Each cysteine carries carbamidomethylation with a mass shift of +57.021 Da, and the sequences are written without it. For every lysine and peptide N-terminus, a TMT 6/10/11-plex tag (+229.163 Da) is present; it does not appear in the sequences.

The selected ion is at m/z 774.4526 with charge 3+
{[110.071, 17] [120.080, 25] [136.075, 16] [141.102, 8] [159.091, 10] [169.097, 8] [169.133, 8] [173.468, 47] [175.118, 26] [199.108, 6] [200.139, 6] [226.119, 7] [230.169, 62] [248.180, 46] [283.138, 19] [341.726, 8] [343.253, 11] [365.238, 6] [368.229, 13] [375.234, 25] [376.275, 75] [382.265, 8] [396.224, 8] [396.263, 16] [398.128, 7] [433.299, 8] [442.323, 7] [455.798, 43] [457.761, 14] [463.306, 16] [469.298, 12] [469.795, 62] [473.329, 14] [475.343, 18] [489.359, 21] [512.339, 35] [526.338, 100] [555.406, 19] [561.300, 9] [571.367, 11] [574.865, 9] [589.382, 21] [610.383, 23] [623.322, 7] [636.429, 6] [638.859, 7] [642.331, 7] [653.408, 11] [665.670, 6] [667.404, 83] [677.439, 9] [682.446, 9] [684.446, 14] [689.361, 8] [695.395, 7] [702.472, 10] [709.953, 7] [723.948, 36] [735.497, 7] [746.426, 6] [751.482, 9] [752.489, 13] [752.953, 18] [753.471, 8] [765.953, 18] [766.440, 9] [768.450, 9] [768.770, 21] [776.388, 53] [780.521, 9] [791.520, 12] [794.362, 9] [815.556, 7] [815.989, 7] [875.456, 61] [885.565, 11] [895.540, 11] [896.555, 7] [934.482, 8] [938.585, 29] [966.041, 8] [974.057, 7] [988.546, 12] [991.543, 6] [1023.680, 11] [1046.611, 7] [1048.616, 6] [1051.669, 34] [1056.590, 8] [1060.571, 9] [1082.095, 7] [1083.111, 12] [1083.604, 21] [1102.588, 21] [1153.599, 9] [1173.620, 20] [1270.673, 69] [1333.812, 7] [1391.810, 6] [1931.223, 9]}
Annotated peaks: 175.118 is y1 +R | 375.234 is y3 +LS | 561.300 is y5 +AD | 689.361 is y6 +Q | 776.388 is y7 +S | 875.456 is y8 +V | 988.546 is y9 +I | 1102.588 is y10 +N | 1173.620 is y11 +A | 1270.673 is y12 +P | 791.520 is b3 +KGF | 396.263 is b3++ | 938.585 is b4 +F | 469.795 is b4++ | 1051.669 is b5 +L | 526.338 is b5++ | 574.865 is b6++ +P | 610.383 is b7++ +A | 1333.812 is b8 +N | 667.404 is b8++ | 723.948 is b9++ +I | 974.057 is b14++ | 1023.680 is a5 | 768.450 is p-H2O+++ | 768.770 is p-NH3+++ | 141.102 is int(PA-CO) | 169.097 is int(PA) | 283.138 is int(PAN) | 396.224 is int(LPAN) | 120.080 is immonium F | 230.169 is whole tag
Best hit: KGFFLPANIVSQADLSR (near certain, 99%)
Calculated monoisotopic mass: 2320.3309 Da
Bond coverage: 12 of 16
Stretches of unproven order: K1-F3, A13-D14, L15-S16

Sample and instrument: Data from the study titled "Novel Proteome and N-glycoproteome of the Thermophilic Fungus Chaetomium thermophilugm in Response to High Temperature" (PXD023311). The analysed material came from Thermochaetoides thermophila. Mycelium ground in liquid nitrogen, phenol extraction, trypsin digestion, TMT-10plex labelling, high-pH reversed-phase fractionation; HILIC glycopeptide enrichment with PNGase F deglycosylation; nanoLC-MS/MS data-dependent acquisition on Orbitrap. Sample details: strain: CGMCC 3.17990; material: mycelium; medium: CCM medium; time: 3 days growth; temperature: 30, 50 and 55 °C mixed in one TMT set; fraction: 18. For digestion, trypsin was used. Acquired on Q Exactive Plus with HCD.